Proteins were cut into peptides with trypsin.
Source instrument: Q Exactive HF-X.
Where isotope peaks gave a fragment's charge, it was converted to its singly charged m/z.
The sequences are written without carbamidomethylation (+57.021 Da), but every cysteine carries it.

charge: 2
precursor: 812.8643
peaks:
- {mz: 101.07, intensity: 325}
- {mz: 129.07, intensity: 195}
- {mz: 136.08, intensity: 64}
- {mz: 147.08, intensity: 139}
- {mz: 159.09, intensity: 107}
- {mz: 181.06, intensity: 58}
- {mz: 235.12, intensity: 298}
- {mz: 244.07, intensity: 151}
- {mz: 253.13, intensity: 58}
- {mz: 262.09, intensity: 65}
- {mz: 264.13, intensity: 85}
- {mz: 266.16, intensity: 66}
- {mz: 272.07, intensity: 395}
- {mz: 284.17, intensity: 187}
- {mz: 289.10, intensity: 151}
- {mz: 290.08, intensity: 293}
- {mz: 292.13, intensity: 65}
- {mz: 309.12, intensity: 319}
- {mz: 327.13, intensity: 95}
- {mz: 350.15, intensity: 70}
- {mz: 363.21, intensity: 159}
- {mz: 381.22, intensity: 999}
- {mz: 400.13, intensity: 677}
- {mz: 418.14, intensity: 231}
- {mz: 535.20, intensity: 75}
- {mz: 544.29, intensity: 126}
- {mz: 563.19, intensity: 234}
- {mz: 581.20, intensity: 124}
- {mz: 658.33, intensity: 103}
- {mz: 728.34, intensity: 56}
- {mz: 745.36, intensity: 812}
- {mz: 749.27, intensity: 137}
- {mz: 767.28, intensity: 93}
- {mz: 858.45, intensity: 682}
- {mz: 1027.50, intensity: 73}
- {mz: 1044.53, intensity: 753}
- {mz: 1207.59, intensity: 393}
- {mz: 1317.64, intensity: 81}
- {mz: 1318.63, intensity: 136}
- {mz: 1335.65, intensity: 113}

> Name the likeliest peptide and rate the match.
{"ECQYWISNYPHK": 0.99}

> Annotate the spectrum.
y3 381.22 | y6 745.36 | y8 1044.53 | y7 858.45 | b3-18 400.13 | b2-18 272.07 | y9 1207.59 | imm Q 101.07 | int PH 235.12 | b2 290.08 | b4-18 563.19 | b3 418.14 | y2 284.17 | y3-18 363.21 | int CQ 289.10 | b5-18 749.27 | y10-17 1318.63 | y4 544.29 | b4 581.20 | y10 1335.65 | imm W 159.09 | y5 658.33 | b5 767.28 | int QY-28 264.13 | y10-18 1317.64 | y8-17 1027.50 | int YW 350.15 | y2-18 266.16 | a2 262.09 | int QY 292.13 | imm Y 136.08 | y6-17 728.34

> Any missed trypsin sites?
There are none.